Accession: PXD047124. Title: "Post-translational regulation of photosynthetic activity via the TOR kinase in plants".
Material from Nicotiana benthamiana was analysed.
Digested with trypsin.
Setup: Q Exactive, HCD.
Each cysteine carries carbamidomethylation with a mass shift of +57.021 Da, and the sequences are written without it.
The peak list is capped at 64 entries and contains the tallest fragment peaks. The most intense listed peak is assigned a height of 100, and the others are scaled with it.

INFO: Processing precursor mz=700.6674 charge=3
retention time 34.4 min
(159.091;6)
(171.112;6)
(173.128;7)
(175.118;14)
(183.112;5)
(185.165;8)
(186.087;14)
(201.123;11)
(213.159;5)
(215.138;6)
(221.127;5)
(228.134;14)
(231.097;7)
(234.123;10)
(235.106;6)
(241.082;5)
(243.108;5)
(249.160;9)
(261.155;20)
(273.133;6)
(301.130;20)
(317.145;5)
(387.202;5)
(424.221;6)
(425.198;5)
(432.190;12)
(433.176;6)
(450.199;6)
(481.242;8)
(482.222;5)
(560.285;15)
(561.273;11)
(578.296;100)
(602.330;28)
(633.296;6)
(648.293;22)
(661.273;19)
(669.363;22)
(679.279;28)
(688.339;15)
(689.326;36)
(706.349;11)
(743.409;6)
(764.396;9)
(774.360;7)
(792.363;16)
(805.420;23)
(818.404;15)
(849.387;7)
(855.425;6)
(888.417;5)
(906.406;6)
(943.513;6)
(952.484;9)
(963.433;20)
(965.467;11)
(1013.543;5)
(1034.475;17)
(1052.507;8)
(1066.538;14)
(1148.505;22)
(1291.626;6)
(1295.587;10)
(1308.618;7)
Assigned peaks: 578.296 is y5, 689.326 is y6-NH3, 679.279 is b5, 805.420 is y7, 648.293 is b12++, 1148.505 is b11, 261.155 is y2, 963.433 is b9, 301.130 is b2, 661.273 is b5-H2O, 1034.475 is b10, 792.363 is b6, 186.087 is int. AN, 1066.538 is y9, 228.134 is int. VQ, 432.190 is int. PGYN, 561.273 is y5-NH3, 706.349 is y6, 1295.587 is b12, 952.484 is y8, 481.242 is y4, 849.387 is b7, 774.360 is b6-H2O, 1308.618 is y13, 273.133 is a2, 215.138 is int. TL, 1291.626 is y13-NH3, 424.221 is y3, 906.406 is b8, 171.112 is int. LG, 888.417 is b8-H2O, 425.198 is b7++, 482.222 is b9++, 243.108 is int. GAN
Ranking:
1. HYYNTLGGGANFVQPGYNK | 99%
Mass error: -2.7 ppm | Matched intensity: 66% | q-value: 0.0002